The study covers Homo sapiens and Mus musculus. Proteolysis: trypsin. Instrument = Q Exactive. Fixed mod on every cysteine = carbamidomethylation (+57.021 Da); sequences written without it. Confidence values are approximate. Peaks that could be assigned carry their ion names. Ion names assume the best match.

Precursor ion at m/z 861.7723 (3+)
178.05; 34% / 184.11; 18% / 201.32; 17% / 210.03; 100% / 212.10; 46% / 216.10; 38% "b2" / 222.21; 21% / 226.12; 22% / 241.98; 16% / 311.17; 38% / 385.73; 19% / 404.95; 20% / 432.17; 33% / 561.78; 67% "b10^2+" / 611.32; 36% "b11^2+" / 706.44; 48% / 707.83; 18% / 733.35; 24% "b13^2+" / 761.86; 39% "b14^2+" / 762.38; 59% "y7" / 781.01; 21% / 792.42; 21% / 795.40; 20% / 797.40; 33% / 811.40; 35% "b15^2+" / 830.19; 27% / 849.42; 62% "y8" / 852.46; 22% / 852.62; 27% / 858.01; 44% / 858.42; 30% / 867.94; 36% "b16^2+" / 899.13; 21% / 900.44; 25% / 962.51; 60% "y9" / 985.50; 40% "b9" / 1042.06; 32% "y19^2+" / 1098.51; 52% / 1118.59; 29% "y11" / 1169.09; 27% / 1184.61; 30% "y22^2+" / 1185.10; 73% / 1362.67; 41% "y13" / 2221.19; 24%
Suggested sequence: SQGLDSRLQHVEDGVLSMQVASAR
Confidence in the match: highly likely, 90%
Runners-up: n/a
Modifications: none
Chemical formula: C106H179N35O38S
Monoisotopic mass: 2582.2871 Da
Neutral mass: 2582.295 Da
Order not fixed by the main ion series: S1-Q2, G3-D5, S6-Q9, E12-D13, M18-R24